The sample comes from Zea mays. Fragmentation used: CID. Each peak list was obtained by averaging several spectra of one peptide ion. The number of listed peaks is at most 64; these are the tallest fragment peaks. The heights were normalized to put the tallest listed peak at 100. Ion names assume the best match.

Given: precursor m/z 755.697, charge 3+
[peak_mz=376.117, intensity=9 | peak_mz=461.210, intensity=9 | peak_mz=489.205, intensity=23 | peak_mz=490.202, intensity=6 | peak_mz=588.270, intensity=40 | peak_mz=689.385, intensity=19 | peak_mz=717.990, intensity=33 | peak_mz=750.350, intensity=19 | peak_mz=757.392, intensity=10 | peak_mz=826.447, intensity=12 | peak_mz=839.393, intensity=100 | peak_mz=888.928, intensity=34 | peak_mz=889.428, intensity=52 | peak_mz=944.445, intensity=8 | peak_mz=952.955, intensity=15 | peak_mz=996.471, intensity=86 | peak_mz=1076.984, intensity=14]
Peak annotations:
689.385: y(7)+
826.447: y(8)+
839.393: y(16)++
888.928: y(17)++
952.955: y(18)++
996.471: y(19)++
717.990: y(20)+++
489.205: b(4)+
588.270: b(5)+
944.445: y(18)-NH3++
461.210: a(4)+
376.117: int C(cam)SQ
490.202: b(4)+ isotope
889.428: y(17)++ isotope
Proposed peptide: IC(cam)SQVGLC(cam)TFDGTHGVSTGIR
P(correct): 0.90
Lower-ranked matches: none found
Bond coverage: 7 of 20; Residues whose order the peaks leave open: G6-T13, G15-R21